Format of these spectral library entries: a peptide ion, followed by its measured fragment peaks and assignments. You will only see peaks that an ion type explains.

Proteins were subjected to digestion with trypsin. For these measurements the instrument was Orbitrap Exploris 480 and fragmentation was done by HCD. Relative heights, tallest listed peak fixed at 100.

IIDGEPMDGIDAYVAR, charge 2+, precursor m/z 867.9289
136.076 Th / 32 <imm Y>
175.119 Th / 6 <y1>
187.072 Th / 7 <GE internal>
199.182 Th / 32 <a2>
227.176 Th / 13 <b2>
302.100 Th / 16 <DGE internal>
399.226 Th / 6 <b4>
415.187 Th / 19 <IDGE internal>
579.336 Th / 14 <y5>
604.295 Th / 25 <y11++>
694.358 Th / 13 <y6>
858.920 Th / 6 <p-H2O++>
864.459 Th / 21 <y8>
979.485 Th / 15 <y9>
1110.533 Th / 6 <y10>
1207.586 Th / 100 <y11>
1508.686 Th / 18 <y14>
Posterior probability: 0.99

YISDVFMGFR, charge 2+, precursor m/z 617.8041
120.082 Th / 12 <imm F>
136.077 Th / 49 <imm Y>
175.121 Th / 10 <y1>
249.161 Th / 63 <a2>
277.156 Th / 11 <b2>
657.329 Th / 10 <y5>
756.382 Th / 15 <y6>
871.408 Th / 13 <y7>
958.447 Th / 100 <y8>
1071.525 Th / 9 <y9>
Posterior probability: 0.99

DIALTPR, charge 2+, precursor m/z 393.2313
175.120 Th / 7 <y1>
185.129 Th / 5 <IA internal>
201.125 Th / 100 <a2>
229.119 Th / 20 <b2>
255.147 Th / 8 <y2-NH3>
272.175 Th / 4 <y2>
300.157 Th / 4 <b3>
373.223 Th / 13 <y3>
468.299 Th / 3 <y4-H2O>
486.308 Th / 19 <y4>
539.328 Th / 4 <y5-H2O>
557.344 Th / 99 <y5>
Posterior probability: 0.99